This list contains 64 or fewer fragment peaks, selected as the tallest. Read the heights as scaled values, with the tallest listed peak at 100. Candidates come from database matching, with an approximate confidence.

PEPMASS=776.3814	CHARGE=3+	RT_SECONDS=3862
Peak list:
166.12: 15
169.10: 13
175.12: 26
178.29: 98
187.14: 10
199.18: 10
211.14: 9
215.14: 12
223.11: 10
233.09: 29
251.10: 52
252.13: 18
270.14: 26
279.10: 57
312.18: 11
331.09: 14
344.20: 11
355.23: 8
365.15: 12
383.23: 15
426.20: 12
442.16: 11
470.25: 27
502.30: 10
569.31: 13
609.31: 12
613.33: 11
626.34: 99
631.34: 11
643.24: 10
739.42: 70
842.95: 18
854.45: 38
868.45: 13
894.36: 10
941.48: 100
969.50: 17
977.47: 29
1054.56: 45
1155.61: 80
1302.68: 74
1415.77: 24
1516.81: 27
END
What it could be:
1. YDYSNPATLFTLSDIGVSAHR, 99%
Mods: none; Monoisotopic mass: 2326.1230 Da; Error: -0.3 ppm; Share of listed intensity explained: 76%; Bonds covered: 16 of 20; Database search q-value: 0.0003; Protein match: Alpha-2-macroglobulin (yfhM, P76578); Location: 278-298; Residues the ladder does not order: Y1-D2, S4-N5, P6-A7, S18-A19
Assigned peaks: 941.48 [y9]; 626.34 [y6]; 1155.61 [y11]; 1302.68 [y12]; 739.42 [y7]; 279.10 [b2]; 251.10 [a2]; 1054.56 [y10]; 854.45 [y8]; 470.25 [y4]; 1516.81 [y14]; 175.12 [y1]; 270.14 [internal PAT]; 1415.77 [y13]; 842.95 [y16^2]; 252.13 [internal PAT-18]; 383.23 [internal PATL]; 569.31 [y5]; 169.10 [internal PA]; 215.14 [internal TL]; 609.31 [y6-17]; 365.15 [internal YSN]; 631.34 [internal PATLFT]; 312.18 [y2]; 442.16 [b3]; 894.36 [b8-18]; 643.24 [b5]; 187.14 [internal TL-28]

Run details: Origin (species): Escherichia coli. Sample details: run type: fraction series; strain: K12; material: affinity pull-down eluate from cell lysate; genotype: SPA-tagged nusG; treatment: anti-FLAG pull-down, bait NusG; extract: sulfo-SDA crosslinked tryptic peptides, peptide size exclusion fraction; fraction: SEC fraction 08. Proteins were subjected to digestion with trypsin. The peptides were measured on Orbitrap Fusion Lumos.